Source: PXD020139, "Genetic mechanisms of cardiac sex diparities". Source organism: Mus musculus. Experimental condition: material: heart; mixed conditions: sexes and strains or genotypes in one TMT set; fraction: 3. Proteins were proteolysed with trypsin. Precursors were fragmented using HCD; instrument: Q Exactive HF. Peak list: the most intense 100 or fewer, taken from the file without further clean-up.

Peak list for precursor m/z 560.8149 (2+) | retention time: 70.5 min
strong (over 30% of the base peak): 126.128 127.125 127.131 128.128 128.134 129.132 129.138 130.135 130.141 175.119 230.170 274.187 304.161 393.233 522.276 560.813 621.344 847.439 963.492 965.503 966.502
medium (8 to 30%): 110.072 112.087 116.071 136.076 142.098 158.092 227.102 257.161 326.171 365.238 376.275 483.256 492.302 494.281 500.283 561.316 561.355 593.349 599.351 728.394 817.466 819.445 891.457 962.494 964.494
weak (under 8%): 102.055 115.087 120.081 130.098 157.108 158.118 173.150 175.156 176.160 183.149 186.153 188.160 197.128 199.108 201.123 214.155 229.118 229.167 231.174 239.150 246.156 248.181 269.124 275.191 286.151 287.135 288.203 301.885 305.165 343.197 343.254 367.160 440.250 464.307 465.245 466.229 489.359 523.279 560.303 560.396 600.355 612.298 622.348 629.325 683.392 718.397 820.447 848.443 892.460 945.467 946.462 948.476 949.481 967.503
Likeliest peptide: [TMT6plex]-YEVPEVR
Confidence: near certain
Chemical formula: C48[13C]4H82N11[15N]O15
Theoretical neutral mass: 1119.6127 Da
Error: +2.3 ppm
Intensity explained: 77%
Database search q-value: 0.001
Protein match: Isoform 3 of Titin (Ttn, A2ASS6-3)
Position in protein: 4807-4813
Stretches of unproven order: none
What each peak is: {"102.055": "immonium E", "112.087": "immonium R-17", "126.128": "reporter", "127.125": "reporter", "127.131": "reporter", "128.128": "reporter", "128.134": "reporter", "129.132": "reporter", "129.138": "reporter", "130.135": "reporter", "130.141": "reporter", "136.076": "immonium Y", "157.108": "y1-18", "158.092": "y1-17", "175.119": "y1", "197.128": "internal VP", "199.108": "internal PE-28", "201.123": "internal EV-28", "227.102": "internal PE", "229.118": "internal EV", "230.170": "intact tag", "231.174": "intact tag iso1", "257.161": "y2-17", "274.187": "y2", "275.191": "y2 iso1", "326.171": "internal EVP", "365.238": "a1", "393.233": "b1", "483.256": "y4-17", "494.281": "a2", "500.283": "y4", "522.276": "b2", "523.279": "b2 iso1", "560.813": "precursor^2", "561.316": "precursor^2 iso1", "593.349": "a3", "599.351": "y5", "600.355": "y5 iso1", "621.344": "b3", "622.348": "b3 iso1", "718.397": "b4", "728.394": "y6", "819.445": "a5", "820.447": "a5 iso1", "847.439": "b5", "848.443": "b5 iso1"}